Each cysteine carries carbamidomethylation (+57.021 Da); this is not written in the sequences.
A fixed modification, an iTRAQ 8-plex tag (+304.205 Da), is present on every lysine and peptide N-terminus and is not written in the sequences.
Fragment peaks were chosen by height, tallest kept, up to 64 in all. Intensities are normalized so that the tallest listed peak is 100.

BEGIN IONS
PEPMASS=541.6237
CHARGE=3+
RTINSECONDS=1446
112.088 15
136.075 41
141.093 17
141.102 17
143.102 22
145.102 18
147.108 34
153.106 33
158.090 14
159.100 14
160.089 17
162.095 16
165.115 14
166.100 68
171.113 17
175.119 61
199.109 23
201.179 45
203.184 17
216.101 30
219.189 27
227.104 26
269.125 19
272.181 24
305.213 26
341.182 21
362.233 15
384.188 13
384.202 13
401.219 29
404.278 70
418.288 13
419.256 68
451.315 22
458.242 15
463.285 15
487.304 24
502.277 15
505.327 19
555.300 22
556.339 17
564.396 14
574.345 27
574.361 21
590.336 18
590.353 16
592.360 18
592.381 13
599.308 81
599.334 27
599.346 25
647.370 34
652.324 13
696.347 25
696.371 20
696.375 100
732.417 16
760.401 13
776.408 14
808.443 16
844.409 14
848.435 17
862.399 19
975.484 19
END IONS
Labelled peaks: 175.119 = y1 | 401.219 = y3 | 599.308 = y5 | 696.371 = y6 | 404.278 = b1 | 505.327 = b2 | 592.360 = b3 | 158.090 = y1-NH3 | 384.188 = y3-NH3 | 574.345 = b3-H2O | 808.443 = b5-H2O | 112.088 = immonium R-NH3 | 305.213 = intact tag
Ranking:
  VTSFSTPPTPER	99%
Modified residues: only the fixed ones; Formula: C65[13C]7H115N18[15N]O23; Monoisotopic mass: 1621.8618 Da; Explained intensity: 25%; Bonds covered: 7 of 11; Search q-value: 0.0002; Organism: Felis catus; Order not shown by the fragments: F4-T6, P8-T9, P10-E11

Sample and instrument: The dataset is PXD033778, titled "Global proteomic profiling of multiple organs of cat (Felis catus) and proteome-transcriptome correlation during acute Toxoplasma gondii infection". Organism of origin: Felis catus. Recorded for this sample: time: 7 days post-infection. Proteins were digested with trypsin. Spectra from TripleTOF 5600.